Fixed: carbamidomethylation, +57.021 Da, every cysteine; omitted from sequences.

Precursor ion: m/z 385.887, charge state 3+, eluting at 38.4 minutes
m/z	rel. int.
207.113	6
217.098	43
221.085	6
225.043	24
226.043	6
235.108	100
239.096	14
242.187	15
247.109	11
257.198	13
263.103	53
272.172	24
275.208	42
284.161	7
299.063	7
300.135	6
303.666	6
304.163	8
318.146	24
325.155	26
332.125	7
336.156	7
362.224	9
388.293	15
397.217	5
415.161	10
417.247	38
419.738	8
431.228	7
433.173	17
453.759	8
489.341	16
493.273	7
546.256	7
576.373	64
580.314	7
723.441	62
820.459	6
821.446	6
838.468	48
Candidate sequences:
- GLFDFSTIKK - confident, 99%
Mods: none | Chemical formula: C55H86N12O15 | Cleavages seen: 7 of 9 | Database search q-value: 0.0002 | Neutral mass: 1154.639 Da | Residues whose order the peaks leave open: G1-L2
Identified fragments:
257.198 y2-H2O
275.208 y2
318.146 internal FST-H2O
336.156 internal FST
362.224 y6²⁺
388.293 y3
419.738 y7²⁺
489.341 y4
493.273 y8²⁺
576.373 y5
723.441 y6
820.459 y7-H2O
821.446 y7-NH3
838.468 y7

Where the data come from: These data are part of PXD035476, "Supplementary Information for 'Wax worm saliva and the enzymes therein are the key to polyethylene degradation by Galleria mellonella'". The material is from Galleria mellonella. The enzyme used for digestion was trypsin. Run on Q Exactive HF.